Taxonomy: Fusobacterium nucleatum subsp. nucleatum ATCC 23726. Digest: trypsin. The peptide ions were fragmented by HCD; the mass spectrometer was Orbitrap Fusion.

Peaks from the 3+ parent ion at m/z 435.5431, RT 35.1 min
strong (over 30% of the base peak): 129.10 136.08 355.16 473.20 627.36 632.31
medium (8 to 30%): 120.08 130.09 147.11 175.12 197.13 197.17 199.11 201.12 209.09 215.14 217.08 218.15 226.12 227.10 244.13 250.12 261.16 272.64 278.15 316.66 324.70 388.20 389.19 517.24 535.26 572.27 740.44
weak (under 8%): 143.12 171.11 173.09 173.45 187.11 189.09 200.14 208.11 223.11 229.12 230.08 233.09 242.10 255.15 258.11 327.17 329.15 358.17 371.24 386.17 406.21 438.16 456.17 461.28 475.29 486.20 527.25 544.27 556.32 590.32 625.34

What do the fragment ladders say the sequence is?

The precursor ion at m/z 435.5431 carries charge 3+, so its neutral mass is 1303.607 Da.

y ladder, read from the C-terminal end, beginning with water plus a proton (19.018):
y1 147.11: +128.09 = K
y2 278.15: +131.04 = M
y3 406.21: +128.06 = Q
y4 535.26: +129.05 = E
y5 632.31: +97.05 = P
Subtracting the last y ion from MH+: 672.30 = a gap, not read here

From a start of one proton (1.007), the b ions read from the N-terminal end:
b2 244.13: +243.12 = possibly D + K, or R + S
b3 358.17: +114.04 = N
b4 473.20: +115.03 = D
b5 572.27: +99.07 = V

Joining the ladders at b 572.27 and y 632.31: 101.04 = T

The steps fix {243.12}NDVTPEQMK, where a mass stands for residues that they leave open.

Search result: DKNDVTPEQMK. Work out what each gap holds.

243.12 = DK (calculated 243.122)
Calculated mass 1303.608 Da; observed 1303.607 Da.

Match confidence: 0.99
Labelled peaks: 147.11 is y_1 | 278.15 is y_2 | 406.21 is y_3 | 535.26 is y_4 | 632.31 is y_5 | 316.66 is y_5 2+ | 244.13 is b_2 | 358.17 is b_3 | 473.20 is b_4 | 572.27 is b_5 | 129.10 is y_1-H2O | 130.09 is y_1-NH3 | 388.20 is y_3-H2O | 389.19 is y_3-NH3 | 517.24 is y_4-H2O | 226.12 is b_2-H2O | 227.10 is b_2-NH3 | 456.17 is b_4-NH3 | 544.27 is a_5 | 329.15 is NDV internal | 355.16 is PEQ internal | 486.20 is PEQM internal